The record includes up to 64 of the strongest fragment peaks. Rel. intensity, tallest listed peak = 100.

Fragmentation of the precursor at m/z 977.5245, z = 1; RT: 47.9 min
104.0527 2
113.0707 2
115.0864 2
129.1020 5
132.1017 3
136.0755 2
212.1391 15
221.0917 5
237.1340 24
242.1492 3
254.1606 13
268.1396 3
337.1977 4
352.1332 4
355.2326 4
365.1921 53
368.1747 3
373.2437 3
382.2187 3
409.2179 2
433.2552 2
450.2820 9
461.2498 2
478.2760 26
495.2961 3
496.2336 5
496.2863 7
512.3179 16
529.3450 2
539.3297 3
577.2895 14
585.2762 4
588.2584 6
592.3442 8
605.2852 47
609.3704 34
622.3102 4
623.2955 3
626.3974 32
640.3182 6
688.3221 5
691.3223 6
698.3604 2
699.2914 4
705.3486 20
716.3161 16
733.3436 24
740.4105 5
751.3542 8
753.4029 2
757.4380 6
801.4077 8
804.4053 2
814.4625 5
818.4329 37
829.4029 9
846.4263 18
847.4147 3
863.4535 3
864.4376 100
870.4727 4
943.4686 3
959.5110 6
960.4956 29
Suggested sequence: YGMPRQIL
How sure: very strong
Alternative assignments: none
Modified residues: none | Molecular formula: C44H72N12O11S | Monoisotopic mass: 976.5164 Da | Precursor error: +0.8 ppm | Bonds covered: 7 of 7 | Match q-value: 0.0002 | Order not fixed by the main ion series: none
Assigned peaks:
104.0527 imm(M)
132.1017 y1
136.0755 imm(Y)
221.0917 b2
352.1332 b3
355.2326 y3-18
373.2437 y3
382.2187 int. PRQ
512.3179 y4-17
529.3450 y4
577.2895 a5
588.2584 b5-17
605.2852 b5
609.3704 y5-17
626.3974 y5
705.3486 a6
716.3161 b6-17
733.3436 b6
740.4105 y6-17
757.4380 y6
814.4625 y7
818.4329 a7
829.4029 b7-17
846.4263 b7
959.5110 precursor-18
960.4956 precursor-17

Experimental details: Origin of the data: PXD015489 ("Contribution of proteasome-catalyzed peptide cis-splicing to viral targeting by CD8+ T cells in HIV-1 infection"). The sample was obtained from Homo sapiens. Recorded for this sample: strain: C8166; material: T cell line cells; treatment: uninfected; extract: HLA class I-bound peptides (W6/32 immunoprecipitation). Protease digestion: not performed. These spectra were measured on Orbitrap Fusion Lumos.